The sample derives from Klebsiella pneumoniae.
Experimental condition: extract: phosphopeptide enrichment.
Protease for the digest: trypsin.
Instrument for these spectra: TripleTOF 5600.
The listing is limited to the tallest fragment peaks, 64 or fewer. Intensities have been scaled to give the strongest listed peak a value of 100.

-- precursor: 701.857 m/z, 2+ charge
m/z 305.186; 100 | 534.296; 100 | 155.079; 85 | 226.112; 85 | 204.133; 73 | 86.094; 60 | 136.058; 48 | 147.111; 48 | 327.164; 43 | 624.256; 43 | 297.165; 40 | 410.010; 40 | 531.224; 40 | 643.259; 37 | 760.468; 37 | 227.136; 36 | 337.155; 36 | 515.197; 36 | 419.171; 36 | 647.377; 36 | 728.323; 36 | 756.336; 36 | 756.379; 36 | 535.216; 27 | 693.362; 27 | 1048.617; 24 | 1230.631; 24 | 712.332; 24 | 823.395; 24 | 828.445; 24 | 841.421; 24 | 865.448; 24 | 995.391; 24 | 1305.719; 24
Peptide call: PGAEC[+57.0215]QLLGTATGK (confidence 99%)
Modified residues: carbamidomethylation on C5
Chemical formula: C58H99N17O21S
Calculated monoisotopic mass: 1401.6922 Da
Bonds covered: 8 of 13
Stretches of unproven order: P1-G2, A3-C5, G9-A11
Explained peaks:
m/z 305.186; 100 y3 | 534.296; 100 y6 | 155.079; 85 b2 | 226.112; 85 ? | 204.133; 73 y2 | 86.094; 60 immonium L/I | 136.058; 48 ? | 147.111; 48 y1 | 327.164; 43 ? | 624.256; 43 ? | 297.165; 40 ? | 410.010; 40 ? | 531.224; 40 internal-EC[+57.0215]QL | 643.259; 37 b6 | 760.468; 37 y8 | 227.136; 36 ? | 337.155; 36 b4-H2O | 515.197; 36 b5 | 419.171; 36 ? | 647.377; 36 y7 | 728.323; 36 ? | 756.336; 36 b7 | 756.379; 36 ? | 535.216; 27 ? | 693.362; 27 ? | 1048.617; 24 ? | 1230.631; 24 y12-H2O | 712.332; 24 ? | 823.395; 24 ? | 828.445; 24 ? | 841.421; 24 ? | 865.448; 24 ? | 995.391; 24 ? | 1305.719; 24 ?